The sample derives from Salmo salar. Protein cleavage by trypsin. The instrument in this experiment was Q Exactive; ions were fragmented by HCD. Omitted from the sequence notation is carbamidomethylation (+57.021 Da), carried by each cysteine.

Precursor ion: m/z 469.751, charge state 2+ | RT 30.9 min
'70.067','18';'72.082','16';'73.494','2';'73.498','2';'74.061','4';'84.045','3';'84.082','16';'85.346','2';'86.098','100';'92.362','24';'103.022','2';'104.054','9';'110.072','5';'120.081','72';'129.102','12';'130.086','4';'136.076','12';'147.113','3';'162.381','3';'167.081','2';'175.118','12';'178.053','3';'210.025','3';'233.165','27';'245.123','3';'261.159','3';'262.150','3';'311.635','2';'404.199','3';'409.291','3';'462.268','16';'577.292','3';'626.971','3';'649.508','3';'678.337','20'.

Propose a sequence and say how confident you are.
LFTDSLSR
Posterior probability: 0.98

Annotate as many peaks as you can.
immonium L/I = 86.098 | immonium F = 120.081 | y_1 = 175.118 | a_2 = 233.165 | y_2-17 = 245.123 | b_2 = 261.159 | y_2 = 262.150 | y_7-18^2+ = 404.199 | y_4 = 462.268 | y_5 = 577.292 | y_6 = 678.337

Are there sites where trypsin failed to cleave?
It has none.

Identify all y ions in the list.
y1, y2, y4, y5 and y6.